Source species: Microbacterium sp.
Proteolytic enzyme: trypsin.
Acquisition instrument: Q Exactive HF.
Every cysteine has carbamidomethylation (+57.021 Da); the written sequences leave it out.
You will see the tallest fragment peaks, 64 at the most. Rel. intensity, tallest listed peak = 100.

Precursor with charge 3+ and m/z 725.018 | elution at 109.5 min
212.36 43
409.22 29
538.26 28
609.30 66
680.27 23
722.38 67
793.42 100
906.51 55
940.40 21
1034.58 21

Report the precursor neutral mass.
The expression (m/z − 1.00728) × 3 evaluates to 2172.032 Da.

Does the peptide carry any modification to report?
No, none.

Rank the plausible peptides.
YCQLDPYAGAQLALAEAYR
Match probability: 99%

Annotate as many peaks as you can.
y3+: 409.22
y4+: 538.26
y5+: 609.30
b5+: 680.27
y6+: 722.38
y7+: 793.42
y8+: 906.51
b7+: 940.40
y9+: 1034.58

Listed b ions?
b5 and b7.

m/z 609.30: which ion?
The peak at m/z 609.30 is assigned to y5+, which represents the last 5 residues (AEAYR), charge 1+.

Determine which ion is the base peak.
The m/z 793.42 peak is y7+, meaning the last 7 residues (ALAEAYR), charge 1+.